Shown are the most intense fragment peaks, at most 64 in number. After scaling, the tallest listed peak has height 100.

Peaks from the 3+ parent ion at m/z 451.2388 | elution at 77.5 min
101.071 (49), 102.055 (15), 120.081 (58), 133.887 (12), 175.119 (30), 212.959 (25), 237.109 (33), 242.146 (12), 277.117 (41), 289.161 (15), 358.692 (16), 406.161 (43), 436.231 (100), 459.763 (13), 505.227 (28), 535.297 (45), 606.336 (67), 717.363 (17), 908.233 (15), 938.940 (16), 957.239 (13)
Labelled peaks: 436.231 = y3; 606.336 = y5; 120.081 = immonium F; 101.071 = immonium Q; 535.297 = y4; 406.161 = b3; 277.117 = b2; 175.119 = y1; 505.227 = b4; 717.363 = y6-NH3; 289.161 = y2; 102.055 = immonium E
Peptide: FEEVLQAVFNR
Assignment confidence: confident, 99%
Molecular formula: C62H94N16O18 | Error: +1.0 ppm | Backbone bonds with an ion: 8 of 10 | Source protein: Unconventional myosin-Id (MYO1D, Q17R14) | Residues the ladder does not order: F1-E2, L5-Q6

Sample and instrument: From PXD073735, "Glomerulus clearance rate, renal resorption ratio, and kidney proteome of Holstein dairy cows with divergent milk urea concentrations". The analysed material came from Bos taurus. Digestion protease: trypsin. Instrument used: Q Exactive HF.